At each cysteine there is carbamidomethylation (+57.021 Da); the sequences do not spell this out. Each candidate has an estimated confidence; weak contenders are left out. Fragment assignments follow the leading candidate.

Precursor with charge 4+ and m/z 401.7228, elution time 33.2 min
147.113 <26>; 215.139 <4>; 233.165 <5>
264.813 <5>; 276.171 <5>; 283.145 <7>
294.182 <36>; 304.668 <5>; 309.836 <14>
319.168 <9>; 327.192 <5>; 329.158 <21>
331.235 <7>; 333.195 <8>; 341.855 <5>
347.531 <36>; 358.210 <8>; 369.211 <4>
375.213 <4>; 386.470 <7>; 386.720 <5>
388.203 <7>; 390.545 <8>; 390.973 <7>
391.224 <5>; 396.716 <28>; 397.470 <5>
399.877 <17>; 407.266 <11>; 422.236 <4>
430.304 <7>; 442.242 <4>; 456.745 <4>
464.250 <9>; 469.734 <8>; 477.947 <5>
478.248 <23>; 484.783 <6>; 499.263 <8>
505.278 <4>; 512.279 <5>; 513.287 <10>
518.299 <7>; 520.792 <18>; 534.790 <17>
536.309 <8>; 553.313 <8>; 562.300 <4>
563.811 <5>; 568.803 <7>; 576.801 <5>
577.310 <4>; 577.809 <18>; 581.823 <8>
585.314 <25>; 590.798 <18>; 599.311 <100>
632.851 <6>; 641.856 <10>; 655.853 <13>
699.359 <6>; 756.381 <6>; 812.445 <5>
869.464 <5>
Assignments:
147.113  y1 +K
294.182  y2 +F
407.266  y3 +I
536.309  y4 +E
484.783  y7++ +RYI
553.313  y8++ +H
369.211  y8+++
581.823  y9++ +G
477.947  y11+++ +RI
329.158  b2 +[Carbamyl]-ER
442.242  b3 +I
499.263  b4 +G
396.716  b6++ +HR
264.813  b6+++
478.248  b7++ +Y
319.168  b7+++
534.790  b8++ +I
599.311  b9++ +E
399.877  b9+++
655.853  b10++ +I
276.171  y2-H2O
518.299  y4-H2O
388.203  b6-NH3++
469.734  b7-NH3++
590.798  b9-NH3++
397.470  precursor-NH3++++
562.300  internal-RYIE
Proposed sequence: [Carbamyl]-ERIGHRYIEIFK - moderate
Neutral mass: 1602.862 Da

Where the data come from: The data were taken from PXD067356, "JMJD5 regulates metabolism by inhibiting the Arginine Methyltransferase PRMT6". Species listed for the study: Homo sapiens and Mus musculus. Sample details: genotype: JMJD5 catalytically dead mutant. Protease for the digest: trypsin. Setup: Orbitrap Fusion Lumos, HCD.